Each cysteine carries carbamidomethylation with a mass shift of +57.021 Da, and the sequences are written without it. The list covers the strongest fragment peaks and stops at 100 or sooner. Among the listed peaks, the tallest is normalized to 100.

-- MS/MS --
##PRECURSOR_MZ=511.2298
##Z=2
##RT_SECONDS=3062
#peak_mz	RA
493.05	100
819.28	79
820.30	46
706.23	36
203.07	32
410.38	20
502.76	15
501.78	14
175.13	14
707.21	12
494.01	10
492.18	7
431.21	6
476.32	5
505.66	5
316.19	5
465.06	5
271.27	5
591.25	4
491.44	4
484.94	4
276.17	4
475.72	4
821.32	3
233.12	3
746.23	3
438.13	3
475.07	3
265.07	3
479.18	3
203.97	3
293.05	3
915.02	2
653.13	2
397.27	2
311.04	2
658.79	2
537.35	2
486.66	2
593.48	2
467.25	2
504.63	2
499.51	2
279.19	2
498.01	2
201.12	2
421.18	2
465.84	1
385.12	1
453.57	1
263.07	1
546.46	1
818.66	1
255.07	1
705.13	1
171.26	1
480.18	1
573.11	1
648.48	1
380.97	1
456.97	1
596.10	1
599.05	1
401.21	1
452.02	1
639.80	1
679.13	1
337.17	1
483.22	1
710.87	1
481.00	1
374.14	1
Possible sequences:
  AMIDDAEEK	very strong, 99%
Mods: none
Elemental formula: C41H68N10O18S
Calculated mass: 1020.4434 Da
Precursor error: +1.6 ppm
Intensity explained: 52%
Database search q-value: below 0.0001
Measured neutral mass: 1020.445 Da
Residues whose order the peaks leave open: A6-E7, E8-K9
Peak assignments: 276.17 y2 +EK; 476.32 y4 +AE; 591.25 y5 +D; 706.23 y6 +D; 819.28 y7 +I; 410.38 y7++; 475.72 y8++ +M; 203.07 b2 +AM; 316.19 b3 +I; 431.21 b4 +D; 746.23 b7 +DAE; 175.13 a2; 707.21 y6 isotope; 820.30 y7 isotope

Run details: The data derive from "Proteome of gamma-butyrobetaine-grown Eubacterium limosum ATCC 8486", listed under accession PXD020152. Sampled organism(s): Eubacterium limosum. Recorded for this sample: strain: ATCC 8486; genome: CP019962.1; material: cells; treatment: gamma-butyrobetaine as growth substrate; dose: 50 mM; medium: defined anaerobic low salt medium. Cleavage enzyme: trypsin. The mass spectrometer was Orbitrap Fusion. Expect fragment mass errors of up to 0.5 m/z.